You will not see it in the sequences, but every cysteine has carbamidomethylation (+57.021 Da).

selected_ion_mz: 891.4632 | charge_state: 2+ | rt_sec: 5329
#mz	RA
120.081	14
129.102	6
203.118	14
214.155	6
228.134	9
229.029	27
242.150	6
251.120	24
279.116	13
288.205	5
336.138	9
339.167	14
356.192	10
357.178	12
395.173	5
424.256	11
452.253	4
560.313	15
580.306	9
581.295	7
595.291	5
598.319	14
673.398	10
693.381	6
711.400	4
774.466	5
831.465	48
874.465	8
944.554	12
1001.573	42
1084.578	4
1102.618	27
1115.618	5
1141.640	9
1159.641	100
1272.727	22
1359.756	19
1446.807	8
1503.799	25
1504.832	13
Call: FMGSSLGTGLGTLGNTIR (confident)
Modifications: none; Chemical formula: C76H128N22O25S; Explained intensity: 68%; From protein: Protein piccolo (PCLO, Q9Y6V0); Location: 4255-4272; Protein's organism: Homo sapiens; Stretches of unproven order: F1-M2, G11-T12, G14-T16, I17-R18
Peak identities: 120.081 (Imm-F), 228.134 (internal GLG), 251.120 (a2), 279.116 (b2), 288.205 (y2), 336.138 (b3), 560.313 (y5), 673.398 (y6), 831.465 (y8), 944.554 (y9), 1001.573 (y10), 1102.618 (y11), 1141.640 (y12-H2O), 1159.641 (y12), 1272.727 (y13), 1359.756 (y14), 1446.807 (y15), 1503.799 (y16)

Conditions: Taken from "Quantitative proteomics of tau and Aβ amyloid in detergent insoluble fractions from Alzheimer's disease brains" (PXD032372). Species: Homo sapiens. Recorded for this sample: material: frontal cortex; clinical group: Alzheimer's disease. Digested with trypsin. The spectra come from Orbitrap Eclipse, and fragmentation was by HCD.